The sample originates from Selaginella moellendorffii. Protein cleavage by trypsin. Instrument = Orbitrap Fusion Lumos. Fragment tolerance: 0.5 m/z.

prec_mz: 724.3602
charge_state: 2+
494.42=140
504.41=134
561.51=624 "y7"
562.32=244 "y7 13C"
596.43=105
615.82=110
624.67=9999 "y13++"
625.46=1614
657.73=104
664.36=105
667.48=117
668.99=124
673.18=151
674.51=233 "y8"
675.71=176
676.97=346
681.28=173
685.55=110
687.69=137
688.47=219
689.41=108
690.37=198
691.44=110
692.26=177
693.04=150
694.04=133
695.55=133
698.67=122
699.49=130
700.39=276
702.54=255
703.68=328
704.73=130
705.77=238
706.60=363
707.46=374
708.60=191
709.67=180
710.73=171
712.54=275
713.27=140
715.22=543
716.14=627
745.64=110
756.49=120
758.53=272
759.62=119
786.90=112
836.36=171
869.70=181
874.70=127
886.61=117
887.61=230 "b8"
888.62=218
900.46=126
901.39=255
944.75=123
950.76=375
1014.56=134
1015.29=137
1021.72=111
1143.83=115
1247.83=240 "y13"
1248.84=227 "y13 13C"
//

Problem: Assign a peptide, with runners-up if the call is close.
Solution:
#1 SLPEM[+15.9949]EAIGGAASAK, confident

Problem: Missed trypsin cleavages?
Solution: None present.

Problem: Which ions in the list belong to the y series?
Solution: y7, y8 and y13.

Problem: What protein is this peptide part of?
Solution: Cupin type-2 domain-containing protein (SELMODRAFT_73417, D8QP04), residues 154 to 168 (not unique: other genes encoding it, 1).

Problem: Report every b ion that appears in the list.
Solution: b8.